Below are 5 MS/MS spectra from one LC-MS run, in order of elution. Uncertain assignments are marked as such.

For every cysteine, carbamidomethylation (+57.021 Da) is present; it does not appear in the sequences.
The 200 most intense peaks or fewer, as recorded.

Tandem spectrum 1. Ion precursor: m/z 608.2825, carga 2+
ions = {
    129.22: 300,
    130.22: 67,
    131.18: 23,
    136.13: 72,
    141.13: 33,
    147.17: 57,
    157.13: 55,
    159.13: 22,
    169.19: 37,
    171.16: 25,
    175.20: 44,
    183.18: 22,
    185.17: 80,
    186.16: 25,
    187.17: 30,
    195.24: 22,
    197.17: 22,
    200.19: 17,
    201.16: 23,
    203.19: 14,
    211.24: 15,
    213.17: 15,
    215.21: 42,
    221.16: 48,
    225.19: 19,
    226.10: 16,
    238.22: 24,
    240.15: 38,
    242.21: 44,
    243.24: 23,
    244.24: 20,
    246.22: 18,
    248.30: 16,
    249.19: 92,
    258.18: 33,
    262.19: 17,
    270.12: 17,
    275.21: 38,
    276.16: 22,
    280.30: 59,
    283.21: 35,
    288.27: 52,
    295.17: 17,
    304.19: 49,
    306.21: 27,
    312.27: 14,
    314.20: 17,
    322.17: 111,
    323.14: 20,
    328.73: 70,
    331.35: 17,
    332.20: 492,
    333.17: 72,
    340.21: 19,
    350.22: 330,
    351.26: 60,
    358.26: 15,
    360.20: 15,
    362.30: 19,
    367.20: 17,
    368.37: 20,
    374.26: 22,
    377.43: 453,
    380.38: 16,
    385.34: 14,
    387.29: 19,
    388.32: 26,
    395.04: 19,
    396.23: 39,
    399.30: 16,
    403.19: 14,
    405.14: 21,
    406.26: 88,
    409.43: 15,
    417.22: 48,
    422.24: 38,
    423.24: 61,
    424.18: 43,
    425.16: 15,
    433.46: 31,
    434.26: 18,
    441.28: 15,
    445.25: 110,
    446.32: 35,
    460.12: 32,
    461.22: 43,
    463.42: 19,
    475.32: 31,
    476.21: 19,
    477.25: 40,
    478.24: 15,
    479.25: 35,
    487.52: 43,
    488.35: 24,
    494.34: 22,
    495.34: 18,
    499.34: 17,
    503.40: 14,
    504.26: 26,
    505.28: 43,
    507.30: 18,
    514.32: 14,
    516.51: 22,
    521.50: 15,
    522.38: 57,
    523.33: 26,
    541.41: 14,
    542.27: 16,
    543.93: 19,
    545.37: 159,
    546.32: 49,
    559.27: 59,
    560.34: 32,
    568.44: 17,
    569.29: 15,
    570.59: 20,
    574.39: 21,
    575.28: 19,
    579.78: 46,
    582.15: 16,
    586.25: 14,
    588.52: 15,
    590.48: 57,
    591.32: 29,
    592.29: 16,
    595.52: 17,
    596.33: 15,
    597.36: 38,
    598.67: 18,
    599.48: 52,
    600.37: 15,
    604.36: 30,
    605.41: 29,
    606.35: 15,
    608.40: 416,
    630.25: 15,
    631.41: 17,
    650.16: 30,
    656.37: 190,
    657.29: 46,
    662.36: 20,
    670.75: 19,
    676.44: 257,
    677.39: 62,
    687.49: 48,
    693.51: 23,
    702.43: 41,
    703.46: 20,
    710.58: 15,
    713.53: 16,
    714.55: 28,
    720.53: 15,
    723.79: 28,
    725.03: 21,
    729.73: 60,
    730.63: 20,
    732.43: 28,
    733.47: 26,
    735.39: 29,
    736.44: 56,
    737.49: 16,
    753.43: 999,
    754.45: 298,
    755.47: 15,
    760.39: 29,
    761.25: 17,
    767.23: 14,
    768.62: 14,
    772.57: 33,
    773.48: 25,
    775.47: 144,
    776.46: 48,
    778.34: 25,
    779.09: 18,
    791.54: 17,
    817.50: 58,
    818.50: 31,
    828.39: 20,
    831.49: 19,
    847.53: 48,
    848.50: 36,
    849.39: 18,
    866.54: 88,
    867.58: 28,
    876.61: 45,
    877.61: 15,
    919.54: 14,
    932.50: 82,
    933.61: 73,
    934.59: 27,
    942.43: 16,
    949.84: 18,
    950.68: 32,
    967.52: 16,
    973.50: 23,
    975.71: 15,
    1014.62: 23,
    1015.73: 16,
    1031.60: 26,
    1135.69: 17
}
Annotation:
175.20	y1
422.24	y3
559.27	y4
656.37	y5
753.43	y6
377.43	y6(2+)
866.54	y7
249.19	b2
350.22	b3
735.39	y6-H2O
736.44	y6-NH3
332.20	b3-H2O
445.25	b4-H2O
221.16	a2
322.17	a3
136.13	imm Y
351.26	b3 M+1
446.32	b4-H2O M+1
737.49	y6-NH3 M+1
754.45	y6 M+1
867.58	y7 M+1
Top candidate: (+27.99)-GYTLPPHCSR
Assignment confidence: favoured
Other contenders: GYT(+27.99)LPPHCSR (outside chance)
Same sequence; the site is what is uncertain.
Observed mass: 1214.550 Da

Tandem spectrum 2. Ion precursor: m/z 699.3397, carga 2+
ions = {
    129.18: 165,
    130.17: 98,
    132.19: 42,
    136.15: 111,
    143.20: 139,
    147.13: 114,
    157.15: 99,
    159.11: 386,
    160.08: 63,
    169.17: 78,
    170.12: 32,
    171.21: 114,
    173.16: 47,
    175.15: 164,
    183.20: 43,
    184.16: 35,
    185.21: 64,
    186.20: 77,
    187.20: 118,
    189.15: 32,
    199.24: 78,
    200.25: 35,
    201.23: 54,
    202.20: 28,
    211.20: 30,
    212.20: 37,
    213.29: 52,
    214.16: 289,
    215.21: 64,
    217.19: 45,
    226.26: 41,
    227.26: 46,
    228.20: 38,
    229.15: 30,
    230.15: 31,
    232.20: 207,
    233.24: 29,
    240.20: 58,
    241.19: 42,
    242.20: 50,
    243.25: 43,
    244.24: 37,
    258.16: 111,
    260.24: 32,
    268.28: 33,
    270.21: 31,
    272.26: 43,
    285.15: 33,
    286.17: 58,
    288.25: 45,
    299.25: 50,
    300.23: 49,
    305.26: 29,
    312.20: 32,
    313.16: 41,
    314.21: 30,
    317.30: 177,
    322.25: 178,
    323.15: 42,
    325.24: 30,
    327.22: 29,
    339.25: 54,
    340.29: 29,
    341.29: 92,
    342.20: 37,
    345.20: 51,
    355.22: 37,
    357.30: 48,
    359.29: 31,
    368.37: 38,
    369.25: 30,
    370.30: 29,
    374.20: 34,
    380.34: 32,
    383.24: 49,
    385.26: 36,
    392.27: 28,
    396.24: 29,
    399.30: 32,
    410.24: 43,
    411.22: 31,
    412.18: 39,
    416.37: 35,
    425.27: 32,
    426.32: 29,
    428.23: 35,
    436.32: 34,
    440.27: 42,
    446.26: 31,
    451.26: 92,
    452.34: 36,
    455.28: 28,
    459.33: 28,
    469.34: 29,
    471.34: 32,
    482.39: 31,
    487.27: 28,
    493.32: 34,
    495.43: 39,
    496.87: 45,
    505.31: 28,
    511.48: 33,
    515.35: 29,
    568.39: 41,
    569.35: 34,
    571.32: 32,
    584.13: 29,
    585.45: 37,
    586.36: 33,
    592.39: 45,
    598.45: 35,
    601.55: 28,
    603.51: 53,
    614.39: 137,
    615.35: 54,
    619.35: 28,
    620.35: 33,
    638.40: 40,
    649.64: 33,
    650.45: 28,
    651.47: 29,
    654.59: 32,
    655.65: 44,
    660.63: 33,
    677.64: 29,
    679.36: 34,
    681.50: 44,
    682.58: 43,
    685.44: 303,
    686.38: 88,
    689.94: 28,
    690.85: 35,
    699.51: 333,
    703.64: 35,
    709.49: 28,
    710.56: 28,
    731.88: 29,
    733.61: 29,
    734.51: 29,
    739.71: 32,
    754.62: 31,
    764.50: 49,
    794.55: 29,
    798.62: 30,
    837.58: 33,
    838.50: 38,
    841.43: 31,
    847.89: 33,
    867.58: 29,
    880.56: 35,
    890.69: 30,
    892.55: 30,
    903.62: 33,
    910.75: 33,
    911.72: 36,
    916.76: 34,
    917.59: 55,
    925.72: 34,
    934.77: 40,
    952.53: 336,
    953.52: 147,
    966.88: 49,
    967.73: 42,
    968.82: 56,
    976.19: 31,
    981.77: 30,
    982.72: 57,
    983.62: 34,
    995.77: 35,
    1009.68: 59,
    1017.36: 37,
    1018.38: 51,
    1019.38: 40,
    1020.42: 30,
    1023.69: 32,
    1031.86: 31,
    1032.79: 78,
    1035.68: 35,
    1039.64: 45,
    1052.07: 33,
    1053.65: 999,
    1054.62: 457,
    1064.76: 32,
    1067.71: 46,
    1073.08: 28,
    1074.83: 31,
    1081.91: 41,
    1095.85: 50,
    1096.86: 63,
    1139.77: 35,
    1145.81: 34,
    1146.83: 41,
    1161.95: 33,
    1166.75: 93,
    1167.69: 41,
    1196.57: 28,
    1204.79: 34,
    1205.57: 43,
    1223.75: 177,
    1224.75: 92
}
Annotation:
322.25	y2
451.26	y3
614.39	y4
685.44	y5
952.53	y8
1053.65	y9
1166.75	y10
1223.75	y11
232.20	b3
157.15	b2-H2O
214.16	b3-H2O
327.22	b4-H2O
147.13	a2
317.30	a4
175.15	b2 or y1
136.15	imm Y
452.34	y3 M+1
615.35	y4 M+1
686.38	y5 M+1
953.52	y8 M+1
1054.62	y9 M+1
1167.69	y10 M+1
1224.75	y11 M+1
Top candidate: SSGLTD(-18.01)GIAYEFR
Assignment confidence: probable
PTMs: dehydration on D6; Backbone bonds with an ion: 8 of 12; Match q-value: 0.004; Protein match: Titin (TTN, Q8WZ42); Location: 22247-22259; Observed mass: 1396.665 Da

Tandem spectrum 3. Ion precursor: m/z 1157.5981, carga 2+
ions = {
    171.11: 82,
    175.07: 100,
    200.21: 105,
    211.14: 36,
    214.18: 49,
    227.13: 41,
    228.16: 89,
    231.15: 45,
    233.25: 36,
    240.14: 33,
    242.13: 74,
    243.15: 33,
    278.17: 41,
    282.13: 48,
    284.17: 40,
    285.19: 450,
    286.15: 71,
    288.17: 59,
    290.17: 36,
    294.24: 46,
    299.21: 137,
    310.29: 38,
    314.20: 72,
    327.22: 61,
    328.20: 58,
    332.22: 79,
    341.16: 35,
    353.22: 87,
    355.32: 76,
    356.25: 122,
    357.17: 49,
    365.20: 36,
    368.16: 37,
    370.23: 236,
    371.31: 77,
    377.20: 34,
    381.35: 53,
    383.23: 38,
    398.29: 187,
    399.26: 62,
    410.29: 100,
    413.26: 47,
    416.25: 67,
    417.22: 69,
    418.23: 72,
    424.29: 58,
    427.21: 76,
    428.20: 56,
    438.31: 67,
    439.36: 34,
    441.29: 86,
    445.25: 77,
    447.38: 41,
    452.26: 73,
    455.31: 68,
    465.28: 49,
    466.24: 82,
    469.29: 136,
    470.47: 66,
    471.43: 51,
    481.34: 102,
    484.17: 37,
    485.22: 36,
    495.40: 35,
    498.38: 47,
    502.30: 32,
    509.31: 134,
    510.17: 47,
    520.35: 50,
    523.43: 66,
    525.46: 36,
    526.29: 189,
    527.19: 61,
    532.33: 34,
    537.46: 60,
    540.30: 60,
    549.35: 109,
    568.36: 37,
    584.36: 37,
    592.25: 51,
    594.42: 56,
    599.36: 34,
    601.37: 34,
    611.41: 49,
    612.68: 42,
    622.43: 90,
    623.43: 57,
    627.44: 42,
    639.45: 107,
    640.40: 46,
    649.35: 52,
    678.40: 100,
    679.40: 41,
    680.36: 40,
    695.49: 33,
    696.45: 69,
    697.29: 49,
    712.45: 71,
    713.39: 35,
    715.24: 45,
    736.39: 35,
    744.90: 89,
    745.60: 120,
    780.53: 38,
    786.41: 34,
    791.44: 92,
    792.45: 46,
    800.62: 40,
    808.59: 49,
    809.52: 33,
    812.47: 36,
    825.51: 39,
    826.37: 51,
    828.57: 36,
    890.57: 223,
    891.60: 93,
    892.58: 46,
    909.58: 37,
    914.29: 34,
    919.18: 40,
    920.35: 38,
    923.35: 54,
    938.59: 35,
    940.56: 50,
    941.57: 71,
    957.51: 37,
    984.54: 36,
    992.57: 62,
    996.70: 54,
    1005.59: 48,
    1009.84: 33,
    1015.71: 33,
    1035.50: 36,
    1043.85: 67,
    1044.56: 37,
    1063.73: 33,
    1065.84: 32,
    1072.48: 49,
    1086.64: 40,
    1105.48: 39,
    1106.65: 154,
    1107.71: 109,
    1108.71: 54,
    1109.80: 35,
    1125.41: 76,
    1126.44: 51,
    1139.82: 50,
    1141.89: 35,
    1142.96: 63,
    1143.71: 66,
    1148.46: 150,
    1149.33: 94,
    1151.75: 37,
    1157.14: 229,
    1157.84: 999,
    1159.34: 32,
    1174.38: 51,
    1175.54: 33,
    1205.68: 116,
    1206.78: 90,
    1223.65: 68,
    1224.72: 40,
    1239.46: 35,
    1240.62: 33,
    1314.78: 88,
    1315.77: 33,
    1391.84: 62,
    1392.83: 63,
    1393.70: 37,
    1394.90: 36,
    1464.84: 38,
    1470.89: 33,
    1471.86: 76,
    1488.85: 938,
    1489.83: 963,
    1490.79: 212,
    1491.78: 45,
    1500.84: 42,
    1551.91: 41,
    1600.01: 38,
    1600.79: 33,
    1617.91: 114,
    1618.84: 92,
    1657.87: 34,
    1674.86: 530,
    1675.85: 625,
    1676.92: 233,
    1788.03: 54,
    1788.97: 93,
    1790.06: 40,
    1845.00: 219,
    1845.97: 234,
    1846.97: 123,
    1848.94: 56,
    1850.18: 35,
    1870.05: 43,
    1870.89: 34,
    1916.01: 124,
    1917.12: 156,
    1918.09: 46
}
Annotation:
175.07	y1
290.17	y2
418.23	y3
549.35	y4
678.40	y5
791.44	y6
890.57	y7
1005.59	y8
1106.65	y9
1205.68	y10
1391.84	y12
1488.85	y13
744.90	y13(2+)
1674.86	y15
1788.03	y16
1845.00	y17
1916.01	y18
171.11	b2
285.19	b3
398.29	b4
469.29	b5
526.29	b6
639.45	b7
696.45	b8
825.51	b9
532.33	y4-NH3
1657.87	y15-NH3
381.35	b4-NH3
452.26	b5-NH3
509.31	b6-NH3
622.43	b7-NH3
370.23	a4
441.29	a5
498.38	a6
611.41	a7
1617.91	y14 or b17-H2O
1148.46	precursor-H2O(2+)
399.26	b4 M+1
510.17	b6-NH3 M+1
527.19	b6 M+1
640.40	b7 M+1
792.45	y6 M+1
891.60	y7 M+1
1107.71	y9 M+1
1206.78	y10 M+1
1392.83	y12 M+1
1489.83	y13 M+1
1675.85	y15 M+1
1845.97	y17 M+1
1917.12	y18 M+1
Top candidate: AVNIAGIGEPGEVTDVIEMKDR at M+1
Assignment confidence: secure
PTMs: none; Backbone bonds with an ion: 19 of 21; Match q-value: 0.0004; Protein match: Titin (TTN, Q8WZ42); Location: 17424-17445; Observed mass: 2313.182 Da (M+1 peak)

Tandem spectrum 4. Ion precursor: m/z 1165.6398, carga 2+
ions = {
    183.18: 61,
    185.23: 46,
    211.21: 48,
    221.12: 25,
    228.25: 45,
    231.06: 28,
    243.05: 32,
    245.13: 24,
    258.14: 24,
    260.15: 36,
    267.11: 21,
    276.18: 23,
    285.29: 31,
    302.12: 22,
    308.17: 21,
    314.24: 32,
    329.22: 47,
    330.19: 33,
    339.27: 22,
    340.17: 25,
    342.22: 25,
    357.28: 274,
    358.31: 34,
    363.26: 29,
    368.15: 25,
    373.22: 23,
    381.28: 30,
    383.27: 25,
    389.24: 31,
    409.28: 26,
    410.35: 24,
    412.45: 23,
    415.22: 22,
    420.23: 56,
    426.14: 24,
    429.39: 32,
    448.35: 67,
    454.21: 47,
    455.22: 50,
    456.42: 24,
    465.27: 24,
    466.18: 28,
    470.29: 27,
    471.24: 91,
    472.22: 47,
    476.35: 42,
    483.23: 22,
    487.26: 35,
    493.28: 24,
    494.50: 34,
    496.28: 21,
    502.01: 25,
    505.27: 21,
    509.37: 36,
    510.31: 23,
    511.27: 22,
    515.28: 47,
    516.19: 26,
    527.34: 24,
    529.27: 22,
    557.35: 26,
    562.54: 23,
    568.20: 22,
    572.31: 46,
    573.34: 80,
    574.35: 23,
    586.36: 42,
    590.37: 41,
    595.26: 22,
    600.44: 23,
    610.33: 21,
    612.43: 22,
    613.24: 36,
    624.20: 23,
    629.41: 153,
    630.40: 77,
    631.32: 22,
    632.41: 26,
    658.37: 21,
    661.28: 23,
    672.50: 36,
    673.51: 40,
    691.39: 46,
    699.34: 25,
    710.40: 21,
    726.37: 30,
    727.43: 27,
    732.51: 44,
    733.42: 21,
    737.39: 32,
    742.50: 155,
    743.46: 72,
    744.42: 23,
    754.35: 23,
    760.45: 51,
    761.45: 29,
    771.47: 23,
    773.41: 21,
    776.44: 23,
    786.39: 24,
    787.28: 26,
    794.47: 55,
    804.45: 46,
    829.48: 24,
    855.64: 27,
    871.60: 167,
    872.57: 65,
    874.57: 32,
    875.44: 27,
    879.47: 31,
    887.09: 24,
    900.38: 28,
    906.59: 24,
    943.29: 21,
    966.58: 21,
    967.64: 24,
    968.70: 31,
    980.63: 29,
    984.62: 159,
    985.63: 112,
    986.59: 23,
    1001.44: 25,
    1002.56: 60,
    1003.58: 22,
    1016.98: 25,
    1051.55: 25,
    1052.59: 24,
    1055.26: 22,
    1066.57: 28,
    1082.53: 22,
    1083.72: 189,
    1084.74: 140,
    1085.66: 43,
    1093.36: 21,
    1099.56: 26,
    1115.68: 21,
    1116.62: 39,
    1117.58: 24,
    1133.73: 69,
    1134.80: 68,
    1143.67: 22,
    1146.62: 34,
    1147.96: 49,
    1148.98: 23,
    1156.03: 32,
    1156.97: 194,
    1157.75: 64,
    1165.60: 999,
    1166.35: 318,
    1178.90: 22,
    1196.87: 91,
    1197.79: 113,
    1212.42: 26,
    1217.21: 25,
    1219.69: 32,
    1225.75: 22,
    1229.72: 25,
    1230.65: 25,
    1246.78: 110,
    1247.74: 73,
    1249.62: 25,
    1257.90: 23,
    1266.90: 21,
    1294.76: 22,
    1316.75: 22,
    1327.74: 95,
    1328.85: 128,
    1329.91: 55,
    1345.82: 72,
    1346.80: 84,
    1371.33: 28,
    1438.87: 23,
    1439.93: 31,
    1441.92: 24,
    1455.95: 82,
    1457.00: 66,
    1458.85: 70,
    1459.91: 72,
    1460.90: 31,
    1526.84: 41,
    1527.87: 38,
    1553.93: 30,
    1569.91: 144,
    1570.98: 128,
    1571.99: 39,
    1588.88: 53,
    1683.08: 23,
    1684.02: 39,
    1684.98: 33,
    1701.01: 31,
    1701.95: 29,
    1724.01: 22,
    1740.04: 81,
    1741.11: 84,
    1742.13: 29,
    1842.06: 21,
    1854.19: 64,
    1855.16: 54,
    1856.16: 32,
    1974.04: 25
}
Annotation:
260.15	y2
357.28	y3
872.57	y8
1084.74	y10
1197.79	y11
1328.85	y12
1570.98	y14
1684.02	y15
228.25	b2
329.22	b3
476.35	b4
590.37	b5
760.45	b7
874.57	b8
1002.56	b9
1133.73	b10
1246.78	b11
1345.82	b12
1458.85	b13
1701.01	b15
1974.04	b18
612.43	y6-H2O
967.64	y9-H2O
1438.87	y13-H2O
1553.93	y14-NH3
1724.01	y16-NH3
211.21	b2-NH3
572.31	b5-H2O
629.41	b6-H2O
742.50	b7-H2O
984.62	b9-H2O
1115.68	b10-H2O
1116.62	b10-NH3
1229.72	b11-NH3
1327.74	b12-H2O
1569.91	b14-H2O
1740.04	b16-H2O
1842.06	b17-NH3
448.35	a4
732.51	a7
573.34	b5-NH3 or y5
985.63	y9 or b9-NH3
1156.97	precursor-H2O(2+)
358.31	y3 M+1
761.45	b7 M+1
1003.58	b9 M+1
1085.66	y10 M+1
1117.58	b10-NH3 M+1
1247.74	b11 M+1
1329.91	y12 M+1
1459.91	b13 M+1
1571.99	y14 M+1
1684.98	y15 M+1
1701.95	b15 M+1
Top candidate: KVTFNGLNQMIVIELGTN(+0.98)PLK
Assignment confidence: favoured
Observed mass: 2329.265 Da

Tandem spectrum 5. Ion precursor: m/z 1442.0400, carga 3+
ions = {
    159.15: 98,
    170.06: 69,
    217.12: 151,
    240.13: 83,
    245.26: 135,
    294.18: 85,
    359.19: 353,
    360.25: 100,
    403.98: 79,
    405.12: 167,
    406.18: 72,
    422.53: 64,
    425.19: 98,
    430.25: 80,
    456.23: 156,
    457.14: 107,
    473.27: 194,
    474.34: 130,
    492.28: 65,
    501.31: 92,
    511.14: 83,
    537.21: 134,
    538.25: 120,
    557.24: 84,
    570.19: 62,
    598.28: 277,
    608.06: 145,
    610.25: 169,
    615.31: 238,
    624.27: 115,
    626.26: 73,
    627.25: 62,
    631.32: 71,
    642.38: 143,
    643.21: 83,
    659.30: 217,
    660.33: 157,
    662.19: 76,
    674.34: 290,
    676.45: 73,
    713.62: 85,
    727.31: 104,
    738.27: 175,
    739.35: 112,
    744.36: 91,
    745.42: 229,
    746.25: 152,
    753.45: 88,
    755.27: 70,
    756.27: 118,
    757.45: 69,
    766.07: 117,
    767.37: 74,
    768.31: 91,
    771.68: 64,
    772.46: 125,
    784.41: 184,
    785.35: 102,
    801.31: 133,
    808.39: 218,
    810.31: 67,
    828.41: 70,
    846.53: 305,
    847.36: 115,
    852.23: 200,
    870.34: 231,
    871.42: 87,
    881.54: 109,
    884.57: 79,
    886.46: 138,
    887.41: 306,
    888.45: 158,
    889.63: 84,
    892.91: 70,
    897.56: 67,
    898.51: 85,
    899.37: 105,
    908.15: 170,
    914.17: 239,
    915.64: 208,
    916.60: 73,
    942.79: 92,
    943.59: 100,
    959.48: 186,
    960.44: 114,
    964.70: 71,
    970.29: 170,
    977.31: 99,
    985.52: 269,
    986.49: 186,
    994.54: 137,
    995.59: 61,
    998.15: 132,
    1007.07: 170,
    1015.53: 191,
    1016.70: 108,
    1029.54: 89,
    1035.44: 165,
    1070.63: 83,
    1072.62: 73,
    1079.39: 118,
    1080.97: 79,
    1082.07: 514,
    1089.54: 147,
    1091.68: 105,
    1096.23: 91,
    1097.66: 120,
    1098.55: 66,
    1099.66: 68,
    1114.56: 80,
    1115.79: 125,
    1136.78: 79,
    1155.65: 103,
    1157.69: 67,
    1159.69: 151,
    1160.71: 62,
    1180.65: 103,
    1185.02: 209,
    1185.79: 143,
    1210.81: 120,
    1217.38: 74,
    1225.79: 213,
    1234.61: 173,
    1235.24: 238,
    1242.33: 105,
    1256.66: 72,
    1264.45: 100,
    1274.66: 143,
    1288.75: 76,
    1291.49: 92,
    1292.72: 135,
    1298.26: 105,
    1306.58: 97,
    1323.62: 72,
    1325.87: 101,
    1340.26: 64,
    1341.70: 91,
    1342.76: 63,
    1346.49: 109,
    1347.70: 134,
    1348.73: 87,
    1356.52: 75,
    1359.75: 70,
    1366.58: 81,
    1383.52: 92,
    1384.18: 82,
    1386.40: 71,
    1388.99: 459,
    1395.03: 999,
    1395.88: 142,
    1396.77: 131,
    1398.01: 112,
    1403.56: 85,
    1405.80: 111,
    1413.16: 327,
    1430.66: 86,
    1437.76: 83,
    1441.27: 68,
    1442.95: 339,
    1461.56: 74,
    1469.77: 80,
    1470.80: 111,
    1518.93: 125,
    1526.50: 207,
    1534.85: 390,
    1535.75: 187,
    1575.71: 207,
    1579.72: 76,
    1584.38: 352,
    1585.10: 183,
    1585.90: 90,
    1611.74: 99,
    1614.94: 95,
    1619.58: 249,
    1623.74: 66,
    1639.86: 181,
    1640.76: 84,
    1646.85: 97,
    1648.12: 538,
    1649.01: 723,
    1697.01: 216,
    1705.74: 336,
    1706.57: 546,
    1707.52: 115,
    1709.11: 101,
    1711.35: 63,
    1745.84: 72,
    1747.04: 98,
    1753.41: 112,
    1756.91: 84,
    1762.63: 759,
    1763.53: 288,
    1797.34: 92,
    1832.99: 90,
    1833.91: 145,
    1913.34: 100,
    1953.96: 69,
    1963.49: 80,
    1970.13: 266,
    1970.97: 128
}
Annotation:
294.18	y2
537.21	y4
674.34	y5
745.42	y6
846.53	y7
959.48	y8
1072.62	y9
1159.69	y10
1288.75	y11
1747.04	y15
1833.91	y16
1185.02	y20(2+)
1234.61	y21(2+)
1413.16	y24(2+)
1534.85	y26(2+)
1584.38	y27(2+)
1705.74	y30(2+)
1762.63	y31(2+)
240.13	b3
501.31	b5
615.31	b6
801.31	b7
1029.54	b9
1157.69	b11
1256.66	b12
828.41	y7-H2O
1953.96	y17-NH3
598.28	b6-NH3
897.56	b8-NH3
359.19	a4
1395.03	y36(3+) or b25-H2O(2+)
1518.93	b27(2+) or y13
1648.12	y29(2+) or y14
159.15	imm W
847.36	y7 M+1
960.44	y8 M+1
1160.71	y10 M+1
Top candidate: AAPFNNWLDGAVEDLQDVWLVHSVEETQ(+0.98)SLLTAHDQFK
Assignment confidence: favoured
Observed mass: 4323.098 Da

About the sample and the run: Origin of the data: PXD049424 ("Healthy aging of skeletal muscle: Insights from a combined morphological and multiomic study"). The origin of the sample is Homo sapiens. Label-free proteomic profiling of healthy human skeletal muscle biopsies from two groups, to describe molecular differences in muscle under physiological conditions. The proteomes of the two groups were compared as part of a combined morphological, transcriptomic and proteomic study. Cryosections lysed in SDS buffer with sonication, reduced (TCEP), alkylated (IAA), S-Trap trypsin digestion; nano-LC C18 120 min gradient, DIA acquisition on Orbitrap with iRT standards; MaxQuant library-based LFQ. Sample details: material: skeletal muscle biopsy; clinical group: healthy (no neuromuscular disorder); extract: whole tissue protein lysate, tryptic digest. The protease here was trypsin. Fragment spectra were generated by HCD and measured on Orbitrap Fusion Lumos. Expect fragment mass errors of up to 0.5 m/z.